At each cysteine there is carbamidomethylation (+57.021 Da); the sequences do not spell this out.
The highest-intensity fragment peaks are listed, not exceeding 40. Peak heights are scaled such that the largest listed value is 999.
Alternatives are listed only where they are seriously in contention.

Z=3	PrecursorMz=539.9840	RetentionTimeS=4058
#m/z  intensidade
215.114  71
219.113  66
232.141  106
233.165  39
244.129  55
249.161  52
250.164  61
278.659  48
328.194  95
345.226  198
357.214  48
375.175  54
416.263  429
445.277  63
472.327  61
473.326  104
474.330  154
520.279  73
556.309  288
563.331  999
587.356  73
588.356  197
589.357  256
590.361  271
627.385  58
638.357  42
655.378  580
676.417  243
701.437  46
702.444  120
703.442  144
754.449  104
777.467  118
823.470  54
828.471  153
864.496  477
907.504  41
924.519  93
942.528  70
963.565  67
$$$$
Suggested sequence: KDIAQVVSTLFALGR
Confidence in the match: secure
Mods: none
Calculated monoisotopic mass: 1616.9250 Da
Mass error: +3.2 ppm
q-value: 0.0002
From protein: Transgelin (LOC113523291, A0A6J1X611)
Position in protein: 106-120
Peak annotations: 215.114 [y(2)-NH3], 219.113 [int. FA], 232.141 [y(2)], 244.129 [b(2)], 278.659 [b(5)(2+)], 328.194 [b(6)(2+)], 345.226 [y(3)], 357.214 [b(3)], 416.263 [y(4)], 556.309 [b(5)], 563.331 [y(5)], 627.385 [a(6)], 638.357 [b(6)-NH3], 655.378 [b(6)], 676.417 [y(6)], 754.449 [b(7)], 777.467 [y(7)], 823.470 [b(8)-H2O], 864.496 [y(8)], 924.519 [b(9)-H2O], 942.528 [b(9)], 963.565 [y(9)]

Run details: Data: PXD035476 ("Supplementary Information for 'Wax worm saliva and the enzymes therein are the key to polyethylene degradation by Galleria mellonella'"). The sample was taken from Galleria mellonella. Sample conditions: material: saliva; time: larva; medium: beeswax. Digestion: trypsin. The data come from Q Exactive HF.